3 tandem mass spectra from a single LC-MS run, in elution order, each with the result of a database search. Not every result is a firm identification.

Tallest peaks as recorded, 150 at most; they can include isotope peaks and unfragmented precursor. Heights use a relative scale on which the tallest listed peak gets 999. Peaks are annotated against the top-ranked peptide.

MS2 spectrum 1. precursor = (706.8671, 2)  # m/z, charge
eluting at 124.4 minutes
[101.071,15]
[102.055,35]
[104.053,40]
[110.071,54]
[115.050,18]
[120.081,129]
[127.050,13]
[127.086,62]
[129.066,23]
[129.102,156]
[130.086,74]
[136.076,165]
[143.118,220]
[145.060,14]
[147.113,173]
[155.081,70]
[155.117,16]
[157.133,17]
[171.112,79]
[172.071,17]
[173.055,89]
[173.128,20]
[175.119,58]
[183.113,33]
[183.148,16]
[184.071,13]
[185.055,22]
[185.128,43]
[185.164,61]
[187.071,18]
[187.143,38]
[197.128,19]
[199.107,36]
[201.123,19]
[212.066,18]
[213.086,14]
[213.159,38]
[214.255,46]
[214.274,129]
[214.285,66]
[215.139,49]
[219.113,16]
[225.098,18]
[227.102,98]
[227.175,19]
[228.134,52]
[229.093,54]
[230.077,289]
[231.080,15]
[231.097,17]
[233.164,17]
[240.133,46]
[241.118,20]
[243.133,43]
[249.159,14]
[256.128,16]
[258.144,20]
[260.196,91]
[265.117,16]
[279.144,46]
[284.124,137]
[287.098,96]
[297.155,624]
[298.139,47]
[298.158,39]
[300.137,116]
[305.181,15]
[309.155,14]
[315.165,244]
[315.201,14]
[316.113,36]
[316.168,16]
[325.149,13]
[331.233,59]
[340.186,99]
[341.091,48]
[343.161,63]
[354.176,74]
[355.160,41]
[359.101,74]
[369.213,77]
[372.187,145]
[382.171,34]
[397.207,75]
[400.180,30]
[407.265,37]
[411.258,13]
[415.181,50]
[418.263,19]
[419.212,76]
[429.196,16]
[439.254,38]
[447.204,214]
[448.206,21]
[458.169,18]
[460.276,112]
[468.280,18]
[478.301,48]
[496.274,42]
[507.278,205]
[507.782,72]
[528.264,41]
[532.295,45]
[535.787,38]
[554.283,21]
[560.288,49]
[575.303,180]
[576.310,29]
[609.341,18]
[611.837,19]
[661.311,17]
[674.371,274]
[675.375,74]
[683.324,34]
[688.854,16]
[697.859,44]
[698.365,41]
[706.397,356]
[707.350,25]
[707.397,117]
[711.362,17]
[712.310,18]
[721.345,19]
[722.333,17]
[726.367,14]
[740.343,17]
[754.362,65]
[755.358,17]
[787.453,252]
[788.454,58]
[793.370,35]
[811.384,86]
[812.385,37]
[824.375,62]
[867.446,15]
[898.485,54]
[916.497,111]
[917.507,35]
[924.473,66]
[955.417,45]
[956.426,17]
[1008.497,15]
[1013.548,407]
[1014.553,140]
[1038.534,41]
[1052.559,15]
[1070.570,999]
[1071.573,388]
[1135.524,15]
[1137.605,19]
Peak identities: 147.113 y1; 674.371 y6; 787.453 y7; 916.497 y8; 1013.548 y9; 507.278 y9^2; 1070.570 y10; 535.787 y10^2; 173.055 b2; 230.077 b3; 343.161 b4; 400.180 b5; 129.102 y1-H2O; 130.086 y1-NH3; 898.485 y8-H2O; 1052.559 y10-H2O; 611.837 y12-H2O^2; 212.066 b3-H2O; 325.149 b4-H2O; 382.171 b5-H2O; 721.345 b8-H2O; 145.060 a2; 315.165 a4; 372.187 a5; 697.859 p-H2O^2; 228.134 int GIG; 284.124 int GPE; 316.113 int DEA; 340.186 int PEI; 397.207 int IGPE; 415.181 int DEAV; 429.196 int IDEA; 102.055 imm E; 231.080 b3 isotope; 316.168 a4 isotope; 507.782 y9^2 isotope; 675.375 y6 isotope; 698.365 p-H2O^2 isotope; 788.454 y7 isotope; 917.507 y8 isotope; 1014.553 y9 isotope; 1071.573 y10 isotope
Best hit: GDGIGPEIIDEAVK
Confidence in the match: 99%
Matched intensity: 47%; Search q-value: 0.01

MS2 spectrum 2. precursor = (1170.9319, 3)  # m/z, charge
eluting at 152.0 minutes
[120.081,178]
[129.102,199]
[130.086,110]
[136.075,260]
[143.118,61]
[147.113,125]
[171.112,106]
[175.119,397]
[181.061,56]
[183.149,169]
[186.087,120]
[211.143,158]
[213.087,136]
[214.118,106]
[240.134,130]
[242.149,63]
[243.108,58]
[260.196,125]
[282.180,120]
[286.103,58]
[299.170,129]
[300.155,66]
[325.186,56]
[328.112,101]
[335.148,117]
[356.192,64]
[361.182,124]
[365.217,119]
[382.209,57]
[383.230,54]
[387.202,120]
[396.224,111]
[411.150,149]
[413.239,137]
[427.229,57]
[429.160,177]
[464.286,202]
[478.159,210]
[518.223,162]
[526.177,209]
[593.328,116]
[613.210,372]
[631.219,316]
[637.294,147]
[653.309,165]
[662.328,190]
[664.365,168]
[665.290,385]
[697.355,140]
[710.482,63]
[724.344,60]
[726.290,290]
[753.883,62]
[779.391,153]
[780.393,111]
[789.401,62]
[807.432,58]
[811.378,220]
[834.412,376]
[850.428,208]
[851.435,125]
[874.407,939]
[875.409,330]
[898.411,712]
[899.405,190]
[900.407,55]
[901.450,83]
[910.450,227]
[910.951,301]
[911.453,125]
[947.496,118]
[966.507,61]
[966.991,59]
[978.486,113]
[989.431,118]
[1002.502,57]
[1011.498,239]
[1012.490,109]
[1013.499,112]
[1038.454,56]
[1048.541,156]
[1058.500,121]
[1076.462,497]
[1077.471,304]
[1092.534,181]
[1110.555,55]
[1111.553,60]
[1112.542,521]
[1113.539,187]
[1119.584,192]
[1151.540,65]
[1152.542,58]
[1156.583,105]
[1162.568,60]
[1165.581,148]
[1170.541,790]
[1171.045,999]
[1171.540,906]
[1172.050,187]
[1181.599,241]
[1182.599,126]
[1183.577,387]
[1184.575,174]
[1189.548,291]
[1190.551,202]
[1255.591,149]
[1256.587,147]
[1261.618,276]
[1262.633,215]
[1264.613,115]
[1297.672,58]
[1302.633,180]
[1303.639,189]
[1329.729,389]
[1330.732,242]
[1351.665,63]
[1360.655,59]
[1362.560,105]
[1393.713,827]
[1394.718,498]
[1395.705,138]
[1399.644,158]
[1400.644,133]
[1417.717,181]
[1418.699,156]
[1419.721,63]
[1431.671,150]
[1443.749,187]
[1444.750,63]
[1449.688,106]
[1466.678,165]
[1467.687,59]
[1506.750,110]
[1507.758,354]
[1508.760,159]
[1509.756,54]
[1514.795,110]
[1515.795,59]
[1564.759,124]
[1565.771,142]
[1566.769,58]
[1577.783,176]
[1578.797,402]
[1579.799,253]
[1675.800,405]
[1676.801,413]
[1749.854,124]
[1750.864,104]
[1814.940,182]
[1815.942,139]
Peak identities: 175.119 y1; 653.309 y5; 724.344 y6; 811.378 y7; 898.411 y8; 1011.498 y9; 1112.542 y10; 1183.577 y11; 1393.713 y13; 697.355 y13^2; 1507.758 y14; 1578.797 y15; 1165.581 y23^2; 214.118 b3; 966.507 b9; 1110.555 b11; 1181.599 b12; 1506.750 b15; 753.883 b15^2; 1577.783 b16; 789.401 b16^2; 910.450 b19^2; 966.991 b20^2; 1002.502 b21^2; 834.412 y8-CH4SO; 947.496 y9-CH4SO; 1048.541 y10-CH4SO; 1119.584 y11-CH4SO; 1514.795 y15-CH4SO; 1156.583 y23-H2O^2; 1264.613 y26-NH3^2; 1092.534 b11-H2O; 901.450 b19-H2O^2; 129.102 a2; 242.149 int IAG; 243.108 int GQG; 282.180 int PLA; 299.170 int QGI; 300.155 int DIA; 325.186 int NPL; 356.192 int GQGI; 383.230 int PLAT; 396.224 int IANP; 136.075 imm Y; 910.951 b19^2 isotope; 911.453 b19^2 2nd isotope; 1111.553 b11 isotope; 1113.539 y10 isotope; 1182.599 b12 isotope; 1184.575 y11 isotope; 1394.718 y13 isotope; 1508.760 y14 isotope; 1509.756 y14 2nd isotope; 1515.795 y15-CH4SO isotope; 1579.799 y15 isotope
Best hit: GVGLYEPIHGSAPDIAGQGIANPLATISSASM[Oxidation]MLR
Confidence in the match: 55%
Close rivals: GVGLYEPIHGSAPDIAGQGIANPLATISSASMM[Oxidation]LR - 35%
The fragments leave the site open.

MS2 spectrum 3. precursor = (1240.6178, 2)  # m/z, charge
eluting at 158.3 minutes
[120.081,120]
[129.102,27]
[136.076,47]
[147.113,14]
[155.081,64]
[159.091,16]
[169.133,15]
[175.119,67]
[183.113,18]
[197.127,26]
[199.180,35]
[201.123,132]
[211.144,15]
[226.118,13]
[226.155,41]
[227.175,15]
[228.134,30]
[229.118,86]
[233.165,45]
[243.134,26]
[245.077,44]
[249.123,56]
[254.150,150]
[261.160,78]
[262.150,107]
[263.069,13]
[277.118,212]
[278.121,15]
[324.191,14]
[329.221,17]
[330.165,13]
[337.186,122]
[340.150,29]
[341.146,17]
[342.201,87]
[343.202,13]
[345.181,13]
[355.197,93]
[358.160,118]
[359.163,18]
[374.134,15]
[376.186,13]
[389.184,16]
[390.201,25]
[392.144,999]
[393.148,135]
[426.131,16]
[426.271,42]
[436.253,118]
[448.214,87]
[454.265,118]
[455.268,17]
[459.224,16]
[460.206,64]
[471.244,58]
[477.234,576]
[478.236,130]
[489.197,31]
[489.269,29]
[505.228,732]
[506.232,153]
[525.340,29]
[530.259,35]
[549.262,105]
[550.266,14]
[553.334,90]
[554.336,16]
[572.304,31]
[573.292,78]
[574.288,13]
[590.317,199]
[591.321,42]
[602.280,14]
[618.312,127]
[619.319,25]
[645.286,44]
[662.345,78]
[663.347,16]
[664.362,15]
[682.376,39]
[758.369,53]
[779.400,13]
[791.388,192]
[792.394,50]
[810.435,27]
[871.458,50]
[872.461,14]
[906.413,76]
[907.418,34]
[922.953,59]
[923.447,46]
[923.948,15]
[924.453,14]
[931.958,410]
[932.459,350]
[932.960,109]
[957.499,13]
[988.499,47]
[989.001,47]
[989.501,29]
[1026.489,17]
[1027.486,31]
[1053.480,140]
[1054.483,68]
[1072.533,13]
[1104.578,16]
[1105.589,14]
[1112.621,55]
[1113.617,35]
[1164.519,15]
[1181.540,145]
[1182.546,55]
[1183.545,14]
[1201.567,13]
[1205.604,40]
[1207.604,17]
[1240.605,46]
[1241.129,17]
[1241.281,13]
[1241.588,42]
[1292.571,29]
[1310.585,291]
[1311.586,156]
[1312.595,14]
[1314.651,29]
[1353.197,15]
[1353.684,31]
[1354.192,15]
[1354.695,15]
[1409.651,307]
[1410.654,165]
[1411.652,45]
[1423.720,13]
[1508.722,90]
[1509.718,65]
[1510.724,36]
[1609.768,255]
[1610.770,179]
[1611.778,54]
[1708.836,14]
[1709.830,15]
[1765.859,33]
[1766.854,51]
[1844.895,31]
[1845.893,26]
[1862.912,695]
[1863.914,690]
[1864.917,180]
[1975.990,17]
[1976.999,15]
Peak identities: 175.119 y1; 262.150 y2; 448.214 y4; 549.262 y5; 662.345 y6; 791.388 y7; 906.413 y8; 1053.480 y9; 1181.540 y10; 1310.585 y11; 1409.651 y12; 1508.722 y13; 1609.768 y14; 1708.836 y15; 1765.859 y16; 1862.912 y17; 931.958 y17^2; 1975.990 y18; 988.499 y18^2; 277.118 b2; 392.144 b3; 505.228 b4; 618.312 b5; 871.458 b8; 1164.519 y10-NH3; 1292.571 y11-H2O; 1844.895 y17-H2O; 922.953 y17-H2O^2; 374.134 b3-H2O; 249.123 a2; 477.234 a4; 590.317 a5; 1240.605 p^2; 155.081 int PG; 183.113 int VT-H2O; 199.180 int II-CO; 201.123 int VT; 211.144 int IP; 227.175 int II; 229.118 int DI; 243.134 int EL; 245.077 int ED; 254.150 int PGV; 340.150 int EDI-H2O; 342.201 int DII; 355.197 int PGVT; 358.160 int EDI; 454.265 int PGVTV; 471.244 int EDII; 553.334 int PGVTVV; 120.081 imm F; 278.121 b2 isotope; 343.202 int DII isotope; 359.163 int EDI isotope; 393.148 b3 isotope; 455.268 int PGVTV isotope; 478.236 a4 isotope; 506.232 b4 isotope; 550.266 y5 isotope; 554.336 int PGVTVV isotope; 591.321 a5 isotope; 619.319 b5 isotope; 663.347 y6 isotope; 792.394 y7 isotope; 872.461 b8 isotope; 907.418 y8 isotope; 932.459 y17^2 isotope; 932.960 y17^2 2nd isotope; 989.001 y18^2 isotope; 989.501 y18^2 2nd isotope; 1054.483 y9 isotope; 1182.546 y10 isotope; 1183.545 y10 2nd isotope; 1311.586 y11 isotope; 1312.595 y11 2nd isotope; 1410.654 y12 isotope; 1411.652 y12 2nd isotope; 1509.718 y13 isotope; 1510.724 y13 2nd isotope; 1610.770 y14 isotope; 1611.778 y14 2nd isotope; 1709.830 y15 isotope; 1766.854 y16 isotope; 1845.893 y17-H2O isotope; 1863.914 y17 isotope; 1864.917 y17 2nd isotope; 1976.999 y18 isotope
Best hit: FEDIIPGVTVVEQFDELTGESR
Confidence in the match: 99%
Matched intensity: 85%; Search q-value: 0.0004

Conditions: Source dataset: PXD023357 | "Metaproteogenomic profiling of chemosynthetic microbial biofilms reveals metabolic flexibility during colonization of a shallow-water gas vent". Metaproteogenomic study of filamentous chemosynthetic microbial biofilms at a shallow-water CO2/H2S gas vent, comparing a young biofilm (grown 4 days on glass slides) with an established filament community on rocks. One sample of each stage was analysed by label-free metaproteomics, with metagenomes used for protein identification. The sample: organism: microbial mat metagenome (Epsilon- and Gammaproteobacteria); material: filamentous microbial biofilm; setting: shallow-water marine gas vent, about 3 m depth; extract: total protein, Laemmli buffer and urea, in-gel trypsin digest; method: label-free nanoLC-MS/MS, C18, Q Exactive HF, data-dependent acquisition. For digestion, trypsin was used.